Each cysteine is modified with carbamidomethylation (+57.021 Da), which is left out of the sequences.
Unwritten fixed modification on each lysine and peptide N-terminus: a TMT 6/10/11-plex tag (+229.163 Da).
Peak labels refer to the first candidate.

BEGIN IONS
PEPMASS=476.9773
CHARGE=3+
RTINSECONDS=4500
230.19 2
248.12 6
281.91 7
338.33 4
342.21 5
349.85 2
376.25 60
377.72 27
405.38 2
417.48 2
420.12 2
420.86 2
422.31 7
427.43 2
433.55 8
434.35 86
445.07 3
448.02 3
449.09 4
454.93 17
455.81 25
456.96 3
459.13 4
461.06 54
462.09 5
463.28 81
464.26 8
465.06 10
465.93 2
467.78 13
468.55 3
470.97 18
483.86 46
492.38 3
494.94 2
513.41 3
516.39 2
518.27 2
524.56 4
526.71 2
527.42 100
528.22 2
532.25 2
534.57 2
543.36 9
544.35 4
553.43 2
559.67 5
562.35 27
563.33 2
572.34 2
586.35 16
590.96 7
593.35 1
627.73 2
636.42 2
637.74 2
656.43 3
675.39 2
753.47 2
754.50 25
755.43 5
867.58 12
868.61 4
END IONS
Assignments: y1 = 376.25, y2 = 463.28, y3 = 562.35, y4 = 675.39, b6 = 754.50, b6 2+ = 377.72, b7 = 867.58, b7 2+ = 434.35, b8 2+ = 483.86, b9 2+ = 527.42, y2 isotope = 464.26, y3 isotope = 563.33, b6 isotope = 755.43, b7 isotope = 868.61
Call: GSPILGLVSK
Probability correct: 60%
Close rivals: GSPILLGVSK [15%]
The peaks leave doubt about the order of one residue pair.
Observed mass: 1427.910 Da

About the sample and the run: The biological material was derived from Homo sapiens. Recorded for this sample: fraction: 17. Digestion: trypsin. Instrument and fragmentation method: Orbitrap Fusion Lumos, CID. Low-resolution MS/MS; allow 0.5 m/z on fragment masses.